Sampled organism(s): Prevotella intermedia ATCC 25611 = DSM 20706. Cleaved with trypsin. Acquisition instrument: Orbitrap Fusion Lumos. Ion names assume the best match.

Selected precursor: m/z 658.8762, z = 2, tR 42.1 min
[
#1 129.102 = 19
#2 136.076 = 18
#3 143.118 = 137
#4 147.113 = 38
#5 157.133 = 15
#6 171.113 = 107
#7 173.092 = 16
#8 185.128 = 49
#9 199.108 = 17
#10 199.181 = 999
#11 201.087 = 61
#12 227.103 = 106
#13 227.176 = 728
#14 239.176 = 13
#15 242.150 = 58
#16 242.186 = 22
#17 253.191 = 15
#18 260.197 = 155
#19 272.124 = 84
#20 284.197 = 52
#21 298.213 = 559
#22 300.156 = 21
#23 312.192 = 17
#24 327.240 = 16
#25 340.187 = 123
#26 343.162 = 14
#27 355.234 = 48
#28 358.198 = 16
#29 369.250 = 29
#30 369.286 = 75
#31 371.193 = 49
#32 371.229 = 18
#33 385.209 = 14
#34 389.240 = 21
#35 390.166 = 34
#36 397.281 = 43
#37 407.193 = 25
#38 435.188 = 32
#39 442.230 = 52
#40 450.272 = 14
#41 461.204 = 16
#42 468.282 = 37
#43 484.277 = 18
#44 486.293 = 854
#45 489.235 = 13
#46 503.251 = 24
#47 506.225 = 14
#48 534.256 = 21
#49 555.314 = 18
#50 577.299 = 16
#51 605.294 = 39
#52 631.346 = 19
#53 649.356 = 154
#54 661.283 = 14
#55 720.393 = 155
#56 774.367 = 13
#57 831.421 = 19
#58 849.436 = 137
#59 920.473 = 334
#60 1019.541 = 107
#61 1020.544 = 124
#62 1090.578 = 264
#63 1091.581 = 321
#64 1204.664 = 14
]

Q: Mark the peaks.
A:
* 129.102 = y1-H2O
* 136.076 = imm Y
* 143.118 = internal AV-CO
* 147.113 = y1
* 157.133 = internal IA-CO
* 171.113 = internal AV
* 173.092 = internal AE-CO
* 185.128 = internal IA
* 199.108 = internal PE-CO
* 199.181 = a2
* 201.087 = internal AE
* 227.103 = internal PE
* 227.176 = b2
* 242.150 = internal AVA
* 242.186 = y2-H2O
* 260.197 = y2
* 272.124 = internal AEA
* 284.197 = internal IAV
* 298.213 = b3
* 300.156 = internal VAE
* 340.187 = internal PEL
* 355.234 = internal IAVA
* 369.286 = a4
* 371.193 = internal AVAE
* 371.229 = y3-H2O
* 389.240 = y3
* 390.166 = internal YPE
* 397.281 = b4
* 435.188 = internal AEAY
* 461.204 = internal EAYP
* 468.282 = y4-H2O
* 486.293 = y4
* 503.251 = internal YPEL
* 631.346 = y5-H2O
* 649.356 = y5
* 720.393 = y6
* 831.421 = y7-H2O
* 849.436 = y7
* 920.473 = y8
* 1019.541 = y9
* 1020.544 = y9 M+1
* 1090.578 = y10
* 1091.581 = y10 M+1

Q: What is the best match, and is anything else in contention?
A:
1. LIAVAEAYPELK [secure]

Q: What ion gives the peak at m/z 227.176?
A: At m/z 227.176: b2, corresponding to the first 2 residues (LI), charge 1+.

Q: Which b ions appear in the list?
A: b2, b3 and b4.

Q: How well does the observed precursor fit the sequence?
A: The expected m/z is 658.8767, making the error -0.7 ppm.

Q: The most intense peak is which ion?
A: The ion a2 gives the peak at m/z 199.181; it corresponds to the first 2 residues (LI), charge 1+, minus CO.